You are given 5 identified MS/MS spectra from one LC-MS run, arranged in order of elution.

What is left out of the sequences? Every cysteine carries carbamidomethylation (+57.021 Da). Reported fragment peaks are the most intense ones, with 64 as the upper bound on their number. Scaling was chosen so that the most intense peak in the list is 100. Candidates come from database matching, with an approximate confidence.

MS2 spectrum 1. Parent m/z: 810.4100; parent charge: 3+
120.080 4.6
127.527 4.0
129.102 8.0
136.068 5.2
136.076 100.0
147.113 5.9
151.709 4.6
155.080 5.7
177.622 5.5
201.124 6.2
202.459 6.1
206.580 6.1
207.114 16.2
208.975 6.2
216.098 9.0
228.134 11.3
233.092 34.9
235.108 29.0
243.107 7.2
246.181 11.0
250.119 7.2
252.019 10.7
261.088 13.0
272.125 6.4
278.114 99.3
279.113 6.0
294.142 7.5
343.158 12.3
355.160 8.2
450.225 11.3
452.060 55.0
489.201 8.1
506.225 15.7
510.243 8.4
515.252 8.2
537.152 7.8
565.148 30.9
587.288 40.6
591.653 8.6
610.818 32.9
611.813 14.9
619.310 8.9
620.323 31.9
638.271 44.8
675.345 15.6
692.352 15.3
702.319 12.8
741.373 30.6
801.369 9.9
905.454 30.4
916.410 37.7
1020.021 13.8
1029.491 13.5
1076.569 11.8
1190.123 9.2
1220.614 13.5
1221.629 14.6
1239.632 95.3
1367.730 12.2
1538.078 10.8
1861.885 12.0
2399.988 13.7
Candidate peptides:
- YNLDLTNLNQPLLDVDHTSSR via the M+1 peak | 90%
Modified residues: none
From protein: Endoribonuclease Dicer (DICER1, Q9UPY3)
Taxon: Homo sapiens
Order not fixed by the main ion series: Y1-N2, L3-D4, T6-L8, N9-Q10, P11-L12, D14-V15, T18-R21
Marked peaks:
y4: 450.225
y5: 587.288
y6: 702.319
y8: 916.410
y9: 1029.491
y9^2: 515.252
y11: 1239.632
y11^2: 620.323
y13^2: 741.373
y16^2: 905.454
b2: 278.114
b4: 506.225
b5: 619.310
y11-H2O: 1221.629
y11-NH3^2: 611.813
y12-H2O^2: 675.345
b2-NH3: 261.088
b4-NH3: 489.201
a2: 250.119
internal TN: 216.098
internal NL: 228.134
internal NQ: 243.107
internal NLD: 343.158
immonium Y: 136.076

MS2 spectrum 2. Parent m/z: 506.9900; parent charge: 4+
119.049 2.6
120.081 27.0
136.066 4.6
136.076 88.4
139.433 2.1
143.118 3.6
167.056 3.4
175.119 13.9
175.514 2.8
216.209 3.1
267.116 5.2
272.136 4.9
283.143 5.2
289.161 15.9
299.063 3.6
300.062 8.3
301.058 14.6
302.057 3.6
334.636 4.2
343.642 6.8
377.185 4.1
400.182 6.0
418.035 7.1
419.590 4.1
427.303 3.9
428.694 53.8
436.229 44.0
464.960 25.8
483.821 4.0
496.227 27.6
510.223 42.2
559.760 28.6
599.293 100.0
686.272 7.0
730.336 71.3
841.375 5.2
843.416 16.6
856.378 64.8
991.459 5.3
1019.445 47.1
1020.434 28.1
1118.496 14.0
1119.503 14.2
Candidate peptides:
- RDDM(ox)ESLGYVLMYFNR | 85%
Modified residues: oxidation on M4
From protein: Casein kinase I isoform alpha (CSNK1A1, P48729)
Taxon: Homo sapiens
Order not fixed by the main ion series: R1-D2, D3-V10
Marked peaks:
y1: 175.119
y2: 289.161
y3: 436.229
y4: 599.293
y5: 730.336
y6: 843.416
b2: 272.136
b6-CH4SO: 686.272
b8-CH4SO: 856.378
b9-CH4SO: 1019.445
immonium F: 120.081
immonium Y: 136.076

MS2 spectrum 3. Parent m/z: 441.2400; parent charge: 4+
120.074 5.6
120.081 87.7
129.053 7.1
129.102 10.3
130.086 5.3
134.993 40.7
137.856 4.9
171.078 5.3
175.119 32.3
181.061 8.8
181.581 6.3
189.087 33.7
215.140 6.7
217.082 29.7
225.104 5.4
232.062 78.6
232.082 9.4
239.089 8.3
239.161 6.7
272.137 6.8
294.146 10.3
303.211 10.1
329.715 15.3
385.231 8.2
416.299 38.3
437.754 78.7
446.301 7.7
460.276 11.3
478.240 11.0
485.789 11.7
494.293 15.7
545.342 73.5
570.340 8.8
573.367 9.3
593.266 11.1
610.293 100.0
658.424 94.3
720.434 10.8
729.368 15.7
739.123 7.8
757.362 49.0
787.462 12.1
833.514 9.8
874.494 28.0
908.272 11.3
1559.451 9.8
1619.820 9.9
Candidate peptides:
- ENIRDFLSELELKR | 90%
Modified residues: none
From protein: Protein FAM83G (FAM83G, A6ND36)
Taxon: Homo sapiens
Order not fixed by the main ion series: E1-F6
Marked peaks:
y1: 175.119
y2: 303.211
y3: 416.299
y4: 545.342
y5: 658.424
y5^2: 329.715
y6: 787.462
y7: 874.494
y7^2: 437.754
y8^2: 494.293
y6-H2O^2: 385.231
y8-NH3^2: 485.789
b5-H2O: 610.293
b6-H2O: 757.362
internal SE-CO: 189.087
internal SE: 217.082
internal RD: 272.137
immonium F: 120.081

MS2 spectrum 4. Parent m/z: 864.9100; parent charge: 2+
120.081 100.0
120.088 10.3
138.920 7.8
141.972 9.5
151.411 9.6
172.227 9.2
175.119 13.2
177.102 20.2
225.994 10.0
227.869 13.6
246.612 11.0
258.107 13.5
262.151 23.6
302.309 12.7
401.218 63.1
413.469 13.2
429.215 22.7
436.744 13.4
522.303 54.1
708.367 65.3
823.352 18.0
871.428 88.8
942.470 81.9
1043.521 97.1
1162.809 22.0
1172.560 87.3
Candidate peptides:
- (pyro)-QLGFQETAYGEFLSR | 90%
Modified residues: cyclisation to pyroglutamate on the N-terminus
From protein: GTPase-activating protein and VPS9 domain-containing protein 1 (GAPVD1, Q14C86)
Taxon: Homo sapiens
Order not fixed by the main ion series: Q1-F4, G10-E11, F12-L13
Marked peaks:
y1: 175.119
y2: 262.151
y4: 522.303
y6: 708.367
y7: 871.428
y8: 942.470
y9: 1043.521
y10: 1172.560
b4: 429.215
a4: 401.218
internal QE: 258.107
immonium F: 120.081

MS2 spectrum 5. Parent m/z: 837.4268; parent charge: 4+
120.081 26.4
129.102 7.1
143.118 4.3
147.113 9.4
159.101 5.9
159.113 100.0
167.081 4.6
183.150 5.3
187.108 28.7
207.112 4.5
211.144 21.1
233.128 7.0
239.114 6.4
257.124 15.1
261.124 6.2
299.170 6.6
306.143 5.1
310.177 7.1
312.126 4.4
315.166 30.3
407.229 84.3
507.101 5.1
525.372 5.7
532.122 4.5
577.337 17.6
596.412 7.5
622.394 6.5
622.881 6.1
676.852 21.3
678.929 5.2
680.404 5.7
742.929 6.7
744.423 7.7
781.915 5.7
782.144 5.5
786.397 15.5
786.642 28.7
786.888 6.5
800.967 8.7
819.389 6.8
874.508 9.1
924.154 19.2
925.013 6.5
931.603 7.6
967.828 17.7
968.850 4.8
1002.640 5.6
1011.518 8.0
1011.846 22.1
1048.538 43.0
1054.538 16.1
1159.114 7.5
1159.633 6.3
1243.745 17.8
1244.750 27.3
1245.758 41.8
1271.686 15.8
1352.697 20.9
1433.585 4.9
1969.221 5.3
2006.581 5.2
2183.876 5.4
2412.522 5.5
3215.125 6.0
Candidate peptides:
- SVQMMTQSHSFSFTFLEDLQAKILGIPYK | 99%
Modified residues: none
From protein: Serpin B13 (SERPINB13, Q9UIV8)
Taxon: Homo sapiens
Order not fixed by the main ion series: S1-V2, T6-H9, S10-F13, E17-D18, L19-Q20, K22-L24, G25-I26
Marked peaks:
y1: 147.113
y2: 310.177
y3: 407.229
y5: 577.337
y8: 931.603
y9: 1002.640
y11^2: 622.394
y13^2: 744.423
y14^2: 800.967
y15^2: 874.508
y16^2: 925.013
y20^2: 1159.114
y24^3: 924.154
y25^3: 967.828
y26^3: 1011.518
b2: 187.108
b3: 315.166
y1-H2O: 129.102
a2: 159.113
internal IP-CO: 183.150
internal IP: 211.144
internal PY-CO: 233.128
internal PY: 261.124
immonium F: 120.081
y26^3 iso1: 1011.846

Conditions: The analysed material came from Homo sapiens. Enzymatic digestion was performed using trypsin. Fragmentation type: HCD.